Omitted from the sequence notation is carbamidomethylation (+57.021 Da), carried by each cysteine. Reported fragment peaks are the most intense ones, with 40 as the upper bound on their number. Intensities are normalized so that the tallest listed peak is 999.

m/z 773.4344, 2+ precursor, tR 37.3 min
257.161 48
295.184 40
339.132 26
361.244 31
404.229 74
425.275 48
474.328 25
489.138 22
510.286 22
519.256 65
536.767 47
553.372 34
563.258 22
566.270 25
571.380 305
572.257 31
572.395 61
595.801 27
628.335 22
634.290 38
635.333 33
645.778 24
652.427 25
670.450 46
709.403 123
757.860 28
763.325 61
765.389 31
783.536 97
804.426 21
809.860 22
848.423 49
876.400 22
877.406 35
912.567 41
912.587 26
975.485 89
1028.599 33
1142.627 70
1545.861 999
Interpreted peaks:
257.161 b3
361.244 y3
404.229 b4
425.275 PITI internal
474.328 y4
519.256 b5
536.767 b10^2
553.372 y5-18
571.380 y5
634.290 b6
670.450 y6
709.403 y12^2
763.325 b7
783.536 y7
876.400 b8
912.567 y8
975.485 b9
1142.627 y10
1545.861 p
Proposed sequence: AGKFDDEIVPITIK (prob. 99%)
Modified residues: none
Elemental formula: C71H116N16O22
Calculated monoisotopic mass: 1544.8450 Da
Mass error: +6.0 ppm
Cleavages seen: 10 of 13
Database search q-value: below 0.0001
Taxon: Caulobacter vibrioides
Precursor neutral mass: 1544.854 Da

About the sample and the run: Sampled organism(s): Caulobacter vibrioides NA1000. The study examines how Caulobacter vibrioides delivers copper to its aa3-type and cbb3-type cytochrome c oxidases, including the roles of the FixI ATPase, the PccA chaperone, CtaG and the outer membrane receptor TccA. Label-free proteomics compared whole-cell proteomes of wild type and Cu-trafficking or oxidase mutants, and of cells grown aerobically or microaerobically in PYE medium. Sample conditions: strain: NA1000; material: whole cells. Cleaved with trypsin. Spectra were acquired on timsTOF Pro.